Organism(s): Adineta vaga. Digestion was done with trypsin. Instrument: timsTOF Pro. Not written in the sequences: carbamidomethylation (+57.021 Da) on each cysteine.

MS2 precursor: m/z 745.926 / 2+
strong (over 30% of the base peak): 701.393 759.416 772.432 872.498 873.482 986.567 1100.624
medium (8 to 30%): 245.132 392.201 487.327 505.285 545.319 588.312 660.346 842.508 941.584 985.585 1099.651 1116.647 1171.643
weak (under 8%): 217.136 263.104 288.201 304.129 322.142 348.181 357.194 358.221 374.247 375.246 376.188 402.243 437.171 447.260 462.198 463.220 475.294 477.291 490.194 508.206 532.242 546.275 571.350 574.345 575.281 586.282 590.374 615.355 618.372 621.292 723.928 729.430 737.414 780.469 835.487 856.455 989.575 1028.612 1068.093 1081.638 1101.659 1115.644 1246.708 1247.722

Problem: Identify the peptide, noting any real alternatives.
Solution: MLFLLTALNADIR (confidence 99%)

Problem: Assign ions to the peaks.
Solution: 873.482 y8 | 986.567 y9 | 772.432 y7 | 701.393 y6 | 392.201 b3 | 588.312 y5 | 1099.651 y10 | 245.132 b2 | 505.285 b4 | 487.327 internal-LFLL | 374.247 internal-LFL | 288.201 y2 | 217.136 a2 | 590.374 a5 | 856.455 y8-17 | 477.291 a4 | 1081.638 y10-18 | 475.294 internal-FLLT | 1246.708 y11 | 737.414 parent-17^2+ | 615.355 y11-17^2+ | 618.372 b5

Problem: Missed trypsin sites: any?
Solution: None present.